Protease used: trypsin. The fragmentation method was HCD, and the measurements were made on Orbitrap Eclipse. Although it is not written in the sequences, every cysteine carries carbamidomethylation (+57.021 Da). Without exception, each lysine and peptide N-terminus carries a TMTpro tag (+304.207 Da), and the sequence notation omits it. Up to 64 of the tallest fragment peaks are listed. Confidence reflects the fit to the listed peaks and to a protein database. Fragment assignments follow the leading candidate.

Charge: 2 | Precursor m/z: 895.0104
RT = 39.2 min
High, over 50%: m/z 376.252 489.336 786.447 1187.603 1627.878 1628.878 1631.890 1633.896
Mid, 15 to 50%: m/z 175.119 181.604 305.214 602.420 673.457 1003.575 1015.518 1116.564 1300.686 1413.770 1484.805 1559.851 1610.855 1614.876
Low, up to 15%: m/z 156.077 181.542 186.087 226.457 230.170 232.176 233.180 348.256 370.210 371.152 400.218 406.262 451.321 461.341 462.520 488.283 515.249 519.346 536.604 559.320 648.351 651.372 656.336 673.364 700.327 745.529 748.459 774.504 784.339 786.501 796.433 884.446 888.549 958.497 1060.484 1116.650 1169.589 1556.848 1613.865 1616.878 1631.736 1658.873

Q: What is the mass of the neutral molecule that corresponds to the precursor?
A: 1788.006 Da [(m/z − 1.00728) × 2].

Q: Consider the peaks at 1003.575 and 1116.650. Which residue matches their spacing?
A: The step is 113.075; leucine or isoleucine (L/I) has residue mass 113.084 and matches it.

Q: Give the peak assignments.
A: y1 175.119; y4 488.283; y5 559.320; y6 673.364; y7 786.447; y9 958.497; y10 1015.518; y11 1116.564; y12 1187.603; y13 1300.686; y14 1413.770; b1 376.252; b2 489.336; b3 602.420; b4 673.457; b5 774.504; b7 888.549; b8 1003.575; b9 1116.650; y3-17 400.218; y6-17 656.336; y8-17 884.446; y12-18 1169.589; a1 348.256; a2 461.341; int. NA 186.087; int. INAA 370.210; cleaved tag 305.214

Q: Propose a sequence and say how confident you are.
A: ALIATGGDINAAIER
Estimated confidence: almost certain, 99%
Lower-ranked matches: -

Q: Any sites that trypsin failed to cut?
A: It has none.

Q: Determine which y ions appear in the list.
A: y1, y4, y5, y6, y7, y9, y10, y11, y12, y13 and y14.

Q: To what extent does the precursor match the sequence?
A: Expected m/z 895.0106; deviation -0.2 ppm.

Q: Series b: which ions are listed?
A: b1, b2, b3, b4, b5, b7, b8 and b9.